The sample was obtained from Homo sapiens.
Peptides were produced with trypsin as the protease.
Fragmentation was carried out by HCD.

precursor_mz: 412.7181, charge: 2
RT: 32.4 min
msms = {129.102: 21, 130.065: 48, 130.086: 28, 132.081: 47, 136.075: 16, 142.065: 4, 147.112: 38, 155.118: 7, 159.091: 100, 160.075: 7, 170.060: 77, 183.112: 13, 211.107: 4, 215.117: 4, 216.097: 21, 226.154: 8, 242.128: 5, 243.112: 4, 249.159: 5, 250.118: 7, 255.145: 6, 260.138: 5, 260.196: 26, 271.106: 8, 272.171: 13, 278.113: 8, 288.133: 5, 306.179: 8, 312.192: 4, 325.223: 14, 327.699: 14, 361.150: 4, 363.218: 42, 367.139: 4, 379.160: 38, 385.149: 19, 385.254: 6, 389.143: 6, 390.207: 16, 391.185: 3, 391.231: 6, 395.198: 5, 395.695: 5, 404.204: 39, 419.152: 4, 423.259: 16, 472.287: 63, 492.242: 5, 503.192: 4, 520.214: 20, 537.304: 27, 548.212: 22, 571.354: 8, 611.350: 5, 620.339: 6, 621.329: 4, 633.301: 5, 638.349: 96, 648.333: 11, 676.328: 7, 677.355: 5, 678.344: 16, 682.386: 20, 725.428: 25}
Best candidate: WTNYIK
Confidence in the match: 65%
Competing matches: WTNYLK (30%)
These differ only by I and L, which have the same mass.
Peak identities, taking the likeliest candidate: 129.102 [y1-H2O] | 130.086 [y1-NH3] | 136.075 [immonium Y] | 147.112 [y1] | 159.091 [immonium W] | 260.138 [a2] | 260.196 [y2] | 288.133 [b2] | 361.150 [internal TNY-H2O] | 379.160 [internal TNY] | 385.149 [b3-NH3] | 404.204 [precursor-NH3^2+] | 423.259 [y3] | 492.242 [internal TNYI] | 537.304 [y4] | 548.212 [b4-NH3] | 620.339 [y5-H2O] | 638.349 [y5]